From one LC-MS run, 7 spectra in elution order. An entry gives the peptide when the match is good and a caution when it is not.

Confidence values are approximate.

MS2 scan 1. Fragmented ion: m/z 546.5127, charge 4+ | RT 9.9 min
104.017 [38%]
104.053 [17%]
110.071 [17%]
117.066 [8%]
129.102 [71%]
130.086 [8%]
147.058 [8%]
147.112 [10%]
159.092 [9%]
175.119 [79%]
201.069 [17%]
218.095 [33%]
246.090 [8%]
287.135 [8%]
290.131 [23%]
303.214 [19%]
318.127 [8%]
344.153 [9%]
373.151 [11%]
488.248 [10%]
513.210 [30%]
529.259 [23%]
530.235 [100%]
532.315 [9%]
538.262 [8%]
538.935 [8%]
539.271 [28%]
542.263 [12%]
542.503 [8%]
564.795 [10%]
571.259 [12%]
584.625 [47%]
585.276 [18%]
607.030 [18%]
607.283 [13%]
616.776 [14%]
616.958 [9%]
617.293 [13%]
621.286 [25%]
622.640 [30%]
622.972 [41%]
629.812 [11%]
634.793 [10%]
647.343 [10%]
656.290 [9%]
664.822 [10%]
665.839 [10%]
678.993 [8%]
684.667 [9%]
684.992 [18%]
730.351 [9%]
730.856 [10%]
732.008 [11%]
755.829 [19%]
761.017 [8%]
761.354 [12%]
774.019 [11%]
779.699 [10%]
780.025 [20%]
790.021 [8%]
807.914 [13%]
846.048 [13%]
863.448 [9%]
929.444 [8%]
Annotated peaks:
m/z 104.053: M immonium
m/z 110.071: H immonium
m/z 159.092: W immonium
m/z 175.119: y1+
m/z 290.131: a2+
m/z 318.127: b2+
m/z 538.935: y19+++
m/z 542.263: p-NH3++++
m/z 584.625: y20+++
m/z 607.283: y16-NH3++
m/z 622.640: y21+++
m/z 622.972: y21+++ M+1
m/z 684.667: y22+++
m/z 755.829: b15++
m/z 807.914: y19++
Hits:
1. MWNHLDRQGGGSGGGKGGGGAAR: fair

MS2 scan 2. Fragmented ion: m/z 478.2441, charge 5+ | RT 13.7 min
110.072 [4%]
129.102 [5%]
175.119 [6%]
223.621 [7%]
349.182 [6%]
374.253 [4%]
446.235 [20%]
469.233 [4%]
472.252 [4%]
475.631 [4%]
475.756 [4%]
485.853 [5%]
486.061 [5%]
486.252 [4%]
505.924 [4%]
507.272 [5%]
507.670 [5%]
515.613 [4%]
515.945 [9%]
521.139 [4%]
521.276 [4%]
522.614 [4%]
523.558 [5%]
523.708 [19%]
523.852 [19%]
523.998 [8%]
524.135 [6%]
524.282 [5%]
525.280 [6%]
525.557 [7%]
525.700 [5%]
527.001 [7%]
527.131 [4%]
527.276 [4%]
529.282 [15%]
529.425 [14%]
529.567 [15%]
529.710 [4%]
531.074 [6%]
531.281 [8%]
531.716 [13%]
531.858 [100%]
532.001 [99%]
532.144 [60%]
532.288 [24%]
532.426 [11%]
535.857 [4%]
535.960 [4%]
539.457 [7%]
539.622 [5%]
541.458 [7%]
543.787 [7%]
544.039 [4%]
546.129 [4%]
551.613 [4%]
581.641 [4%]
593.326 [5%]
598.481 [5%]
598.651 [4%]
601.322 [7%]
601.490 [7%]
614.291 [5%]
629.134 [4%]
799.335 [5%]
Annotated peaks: none
Hits: unassigned

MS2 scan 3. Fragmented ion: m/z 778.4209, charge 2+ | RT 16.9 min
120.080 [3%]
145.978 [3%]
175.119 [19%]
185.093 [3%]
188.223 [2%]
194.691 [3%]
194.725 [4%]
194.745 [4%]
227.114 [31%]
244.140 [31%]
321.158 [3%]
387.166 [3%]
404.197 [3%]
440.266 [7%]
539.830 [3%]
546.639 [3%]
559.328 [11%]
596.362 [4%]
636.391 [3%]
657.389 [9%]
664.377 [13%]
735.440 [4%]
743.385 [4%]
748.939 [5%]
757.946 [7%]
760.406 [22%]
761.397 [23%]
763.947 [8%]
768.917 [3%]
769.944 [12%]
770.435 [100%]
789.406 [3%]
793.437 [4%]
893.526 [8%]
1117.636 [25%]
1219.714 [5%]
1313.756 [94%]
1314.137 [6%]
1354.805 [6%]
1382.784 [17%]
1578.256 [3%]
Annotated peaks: none
Hits: unassigned
Several fragments fit a peptide of similar m/z: SRPVPVKEAAALYR (2+), giving y1+ 175.119, b2+ 244.140, y6+ 664.377, b8+ 893.526, y10+ 1117.636, b12+ 1219.714, y12+ 1313.756, b13+ 1382.784

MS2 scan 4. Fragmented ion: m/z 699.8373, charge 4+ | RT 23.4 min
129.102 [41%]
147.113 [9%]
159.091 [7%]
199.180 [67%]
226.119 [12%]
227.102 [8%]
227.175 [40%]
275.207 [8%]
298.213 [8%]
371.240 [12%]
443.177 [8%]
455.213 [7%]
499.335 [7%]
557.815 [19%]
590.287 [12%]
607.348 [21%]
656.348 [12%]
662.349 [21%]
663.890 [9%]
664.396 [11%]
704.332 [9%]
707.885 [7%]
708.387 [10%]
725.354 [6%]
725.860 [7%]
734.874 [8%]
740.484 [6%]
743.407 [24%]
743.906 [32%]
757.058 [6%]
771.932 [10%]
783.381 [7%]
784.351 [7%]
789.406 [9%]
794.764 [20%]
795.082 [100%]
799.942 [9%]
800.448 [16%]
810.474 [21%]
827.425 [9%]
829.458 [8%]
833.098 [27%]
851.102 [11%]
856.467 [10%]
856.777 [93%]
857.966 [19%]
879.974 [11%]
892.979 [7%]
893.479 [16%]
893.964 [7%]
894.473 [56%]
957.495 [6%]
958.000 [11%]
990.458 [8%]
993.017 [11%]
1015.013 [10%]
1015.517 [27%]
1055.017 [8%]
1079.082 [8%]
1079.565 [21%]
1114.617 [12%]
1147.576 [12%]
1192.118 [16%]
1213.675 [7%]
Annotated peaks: none
Hits: unknown

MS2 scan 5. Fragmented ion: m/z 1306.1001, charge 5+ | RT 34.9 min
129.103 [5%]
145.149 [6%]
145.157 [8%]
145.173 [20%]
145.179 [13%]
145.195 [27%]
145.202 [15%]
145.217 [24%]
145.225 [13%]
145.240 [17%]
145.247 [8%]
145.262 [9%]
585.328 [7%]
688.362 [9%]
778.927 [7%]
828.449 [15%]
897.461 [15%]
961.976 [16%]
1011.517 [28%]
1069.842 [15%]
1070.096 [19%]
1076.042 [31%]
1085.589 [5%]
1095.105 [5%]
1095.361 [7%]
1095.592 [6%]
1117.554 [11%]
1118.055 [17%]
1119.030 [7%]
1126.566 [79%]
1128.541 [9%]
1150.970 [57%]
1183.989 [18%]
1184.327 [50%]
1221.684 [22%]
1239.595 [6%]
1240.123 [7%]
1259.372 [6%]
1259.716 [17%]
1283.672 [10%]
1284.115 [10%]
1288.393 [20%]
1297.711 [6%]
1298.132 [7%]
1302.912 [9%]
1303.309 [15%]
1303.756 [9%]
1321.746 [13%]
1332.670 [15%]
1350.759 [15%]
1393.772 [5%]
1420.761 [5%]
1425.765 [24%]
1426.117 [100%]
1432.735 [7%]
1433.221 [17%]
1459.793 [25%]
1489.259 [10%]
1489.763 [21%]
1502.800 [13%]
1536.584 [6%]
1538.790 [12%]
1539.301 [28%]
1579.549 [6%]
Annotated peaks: none
Hits: unidentified

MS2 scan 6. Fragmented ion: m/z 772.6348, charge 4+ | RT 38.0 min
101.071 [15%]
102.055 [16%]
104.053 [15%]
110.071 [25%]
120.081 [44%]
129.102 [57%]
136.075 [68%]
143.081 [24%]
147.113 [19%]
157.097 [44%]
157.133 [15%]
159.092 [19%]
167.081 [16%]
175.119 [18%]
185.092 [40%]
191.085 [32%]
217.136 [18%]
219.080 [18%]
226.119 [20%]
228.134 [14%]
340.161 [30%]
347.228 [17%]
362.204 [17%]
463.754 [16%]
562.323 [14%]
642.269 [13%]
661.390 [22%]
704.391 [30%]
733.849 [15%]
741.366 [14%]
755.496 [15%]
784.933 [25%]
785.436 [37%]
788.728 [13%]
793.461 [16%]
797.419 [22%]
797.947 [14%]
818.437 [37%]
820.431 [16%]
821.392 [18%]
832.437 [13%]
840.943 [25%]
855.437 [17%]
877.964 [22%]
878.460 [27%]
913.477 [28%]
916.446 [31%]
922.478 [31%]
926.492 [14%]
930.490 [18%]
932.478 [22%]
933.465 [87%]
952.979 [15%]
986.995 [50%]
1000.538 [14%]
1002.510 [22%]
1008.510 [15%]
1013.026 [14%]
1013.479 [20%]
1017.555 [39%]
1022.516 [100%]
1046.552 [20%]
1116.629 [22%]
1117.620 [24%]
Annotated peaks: none
Hits: unidentified

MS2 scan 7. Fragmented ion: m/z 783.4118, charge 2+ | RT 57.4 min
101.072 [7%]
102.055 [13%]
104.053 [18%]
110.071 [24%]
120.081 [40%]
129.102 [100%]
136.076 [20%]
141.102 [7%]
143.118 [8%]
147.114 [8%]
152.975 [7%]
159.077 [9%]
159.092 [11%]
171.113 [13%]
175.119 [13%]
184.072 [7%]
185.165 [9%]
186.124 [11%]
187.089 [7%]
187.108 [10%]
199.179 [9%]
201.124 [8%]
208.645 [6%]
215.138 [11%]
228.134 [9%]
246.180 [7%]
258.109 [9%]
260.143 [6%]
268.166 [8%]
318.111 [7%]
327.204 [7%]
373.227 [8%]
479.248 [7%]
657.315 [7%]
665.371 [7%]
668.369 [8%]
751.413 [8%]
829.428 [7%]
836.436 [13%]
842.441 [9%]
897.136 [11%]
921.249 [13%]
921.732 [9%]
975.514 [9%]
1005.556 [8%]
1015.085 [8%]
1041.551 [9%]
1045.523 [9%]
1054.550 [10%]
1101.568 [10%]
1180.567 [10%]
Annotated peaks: none
Hits: unidentified

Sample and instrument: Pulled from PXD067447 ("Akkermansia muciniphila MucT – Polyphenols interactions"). The sample derives from Akkermansia muciniphila ATCC BAA-835. Digestion: trypsin. Acquired on Orbitrap Exploris 480 with HCD.